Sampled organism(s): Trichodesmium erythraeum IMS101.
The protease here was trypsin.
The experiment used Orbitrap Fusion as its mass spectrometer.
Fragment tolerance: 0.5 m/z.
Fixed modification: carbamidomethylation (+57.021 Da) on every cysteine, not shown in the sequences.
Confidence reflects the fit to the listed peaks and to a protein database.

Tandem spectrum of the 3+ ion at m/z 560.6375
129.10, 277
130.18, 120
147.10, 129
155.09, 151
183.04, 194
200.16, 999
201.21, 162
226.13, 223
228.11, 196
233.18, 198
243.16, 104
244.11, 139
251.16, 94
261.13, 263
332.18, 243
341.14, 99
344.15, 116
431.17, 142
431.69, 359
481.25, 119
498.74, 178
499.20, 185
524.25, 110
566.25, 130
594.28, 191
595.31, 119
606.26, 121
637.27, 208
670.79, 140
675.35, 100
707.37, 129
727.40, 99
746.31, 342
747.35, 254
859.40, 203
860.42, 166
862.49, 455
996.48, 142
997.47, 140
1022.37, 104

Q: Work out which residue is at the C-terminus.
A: The residue is lysine (K).

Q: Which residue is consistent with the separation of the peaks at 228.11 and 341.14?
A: Gap 113.03: leucine or isoleucine (L/I), residue mass 113.08.

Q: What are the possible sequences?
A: NLIETLHIADEVANK
Match probability: 99%

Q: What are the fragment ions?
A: 147.10 [y1 +K], 261.13 [y2 +N], 332.18 [y3 +A], 431.17 [y4 +V], 675.35 [y6 +DE], 746.31 [y7 +A], 859.40 [y8 +I], 996.48 [y9 +H], 499.20 [y9²⁺], 606.26 [y11²⁺ +TL], 670.79 [y12²⁺ +E], 228.11 [b2 +NL], 341.14 [b3 +I], 129.10 [y1-H2O], 243.16 [y2-H2O], 244.11 [y2-NH3], 200.16 [a2]

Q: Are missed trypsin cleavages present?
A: No missed cleavages.

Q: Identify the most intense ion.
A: For m/z 200.16, the assignment is a2: the first 2 residues (NL), charge 1+, minus CO.

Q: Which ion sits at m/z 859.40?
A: The ion y8 accounts for m/z 859.40: the last 8 residues (IADEVANK), charge 1+.